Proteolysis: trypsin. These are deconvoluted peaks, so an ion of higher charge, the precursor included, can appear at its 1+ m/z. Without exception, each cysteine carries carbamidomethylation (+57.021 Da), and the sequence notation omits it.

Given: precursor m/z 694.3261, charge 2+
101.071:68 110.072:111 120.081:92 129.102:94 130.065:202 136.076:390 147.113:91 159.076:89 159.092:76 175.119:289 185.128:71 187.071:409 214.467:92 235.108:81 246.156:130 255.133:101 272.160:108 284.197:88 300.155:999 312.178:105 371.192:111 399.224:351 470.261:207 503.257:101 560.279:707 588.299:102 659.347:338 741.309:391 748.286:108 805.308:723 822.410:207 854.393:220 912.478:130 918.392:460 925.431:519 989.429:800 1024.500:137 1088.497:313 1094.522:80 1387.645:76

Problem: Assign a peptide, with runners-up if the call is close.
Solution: DALVALGCM(+15.99)EHR [99%]

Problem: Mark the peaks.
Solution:
| m/z | ion |
|---|---|
| 300.155 | b3 |
| 989.429 | y8 |
| 805.308 | y6 |
| 925.431 | y8-64 |
| 918.392 | y7 |
| 187.071 | b2 |
| 741.309 | y6-64 |
| 399.224 | b4 |
| 1088.497 | y9 |
| 175.119 | y1 |
| 854.393 | y7-64 |
| 470.261 | b5 |
| 1024.500 | y9-64 |
| 110.072 | Imm-H |
| 272.160 | a3 |
| 748.286 | y5 |
| 312.178 | y2 |
| 159.076 | a2 |
| 284.197 | internal ALV |
| 1387.645 | p |
| 185.128 | internal AL |

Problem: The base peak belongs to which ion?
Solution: At m/z 300.155: b3, corresponding to the first 3 residues (DAL), charge 1+.

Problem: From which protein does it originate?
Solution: glutamate synthase (ferredoxin) (LOC104241431, A0A1U7Y601, Nicotiana sylvestris), residues 123 to 134 (not unique: other genes encoding it, 2).

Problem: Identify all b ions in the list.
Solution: b2, b3, b4 and b5.